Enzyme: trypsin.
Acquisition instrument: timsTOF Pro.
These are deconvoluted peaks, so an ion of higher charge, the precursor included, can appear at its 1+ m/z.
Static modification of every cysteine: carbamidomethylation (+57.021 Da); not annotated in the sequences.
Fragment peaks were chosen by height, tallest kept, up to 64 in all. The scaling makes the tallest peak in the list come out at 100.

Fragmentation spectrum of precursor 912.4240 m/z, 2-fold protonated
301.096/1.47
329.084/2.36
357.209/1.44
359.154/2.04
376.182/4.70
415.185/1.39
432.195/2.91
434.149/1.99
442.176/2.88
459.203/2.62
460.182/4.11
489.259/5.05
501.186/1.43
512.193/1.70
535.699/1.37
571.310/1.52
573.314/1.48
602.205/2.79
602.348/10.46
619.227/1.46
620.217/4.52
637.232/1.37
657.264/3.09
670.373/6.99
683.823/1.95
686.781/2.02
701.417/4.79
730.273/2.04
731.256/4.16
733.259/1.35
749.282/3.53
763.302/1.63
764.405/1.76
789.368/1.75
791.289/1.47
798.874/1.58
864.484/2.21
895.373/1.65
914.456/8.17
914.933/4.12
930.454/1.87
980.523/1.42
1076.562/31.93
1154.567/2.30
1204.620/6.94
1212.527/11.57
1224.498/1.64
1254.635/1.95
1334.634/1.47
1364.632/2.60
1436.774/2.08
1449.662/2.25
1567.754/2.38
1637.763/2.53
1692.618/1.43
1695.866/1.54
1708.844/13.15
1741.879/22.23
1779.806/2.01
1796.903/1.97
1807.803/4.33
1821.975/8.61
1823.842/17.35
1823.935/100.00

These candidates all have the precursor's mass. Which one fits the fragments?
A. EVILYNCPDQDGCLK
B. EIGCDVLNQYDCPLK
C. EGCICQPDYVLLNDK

Option: C; peptide: EGCICQPDYVLLNDK. The matched b and y ions number 0 for A, 2 for B and 11 for C.

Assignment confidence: confident
Peak labels: 359.15 -> y3-NH3 | 376.18 -> y3 | 434.15 -> int CIC | 442.18 -> b4-H2O | 460.18 -> b4 | 489.26 -> y4 | 602.21 -> b5-H2O | 602.35 -> y5 | 620.22 -> b5 | 701.42 -> y6 | 730.27 -> b6-H2O | 731.26 -> b6-NH3 | 864.48 -> y7 | 1076.56 -> y9 | 1204.62 -> y10 | 1364.63 -> y11 | 1637.76 -> y13